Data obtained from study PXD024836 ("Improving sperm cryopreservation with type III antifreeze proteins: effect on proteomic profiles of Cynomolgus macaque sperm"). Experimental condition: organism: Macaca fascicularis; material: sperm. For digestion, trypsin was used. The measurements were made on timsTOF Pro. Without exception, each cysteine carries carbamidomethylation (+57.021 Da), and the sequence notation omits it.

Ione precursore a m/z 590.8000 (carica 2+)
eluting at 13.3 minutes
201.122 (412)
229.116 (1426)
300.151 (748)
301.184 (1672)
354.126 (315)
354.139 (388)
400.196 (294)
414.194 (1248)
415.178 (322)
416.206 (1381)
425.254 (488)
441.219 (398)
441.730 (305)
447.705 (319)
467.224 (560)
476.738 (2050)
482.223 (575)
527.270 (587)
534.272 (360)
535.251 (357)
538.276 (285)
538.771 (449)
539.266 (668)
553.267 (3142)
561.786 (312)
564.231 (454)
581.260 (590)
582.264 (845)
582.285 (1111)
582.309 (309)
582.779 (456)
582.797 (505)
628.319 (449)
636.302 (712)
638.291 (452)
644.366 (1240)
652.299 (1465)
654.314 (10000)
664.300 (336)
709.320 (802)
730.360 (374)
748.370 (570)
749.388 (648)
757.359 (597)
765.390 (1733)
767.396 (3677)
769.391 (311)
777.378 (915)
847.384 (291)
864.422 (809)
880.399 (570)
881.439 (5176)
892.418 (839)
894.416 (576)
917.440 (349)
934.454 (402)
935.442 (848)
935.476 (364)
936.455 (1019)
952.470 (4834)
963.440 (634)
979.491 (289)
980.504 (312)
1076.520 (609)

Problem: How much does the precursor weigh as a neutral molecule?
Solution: (m/z − 1.00728) × 2 = 1179.585 Da.

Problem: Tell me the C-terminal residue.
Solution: Lysine, symbol K.

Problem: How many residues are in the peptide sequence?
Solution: 11 residues long.

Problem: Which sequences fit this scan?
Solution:
- DLANITHDGPK (near certain)

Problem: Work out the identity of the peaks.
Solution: 201.122 a2, 229.116 b2, 300.151 b3, 301.184 y3, 354.139 int THD, 414.194 b4, 416.206 y4, 441.219 y8 2+, 476.738 y9 2+, 527.270 b5, 535.251 y5-H2O, 553.267 y5, 582.285 precursor-NH3 2+, 628.319 b6, 636.302 y6-H2O, 654.314 y6, 749.388 y7-H2O, 765.390 b7, 767.396 y7, 864.422 y8-NH3, 880.399 b8, 881.439 y8, 934.454 y9-H2O, 935.442 y9-NH3, 952.470 y9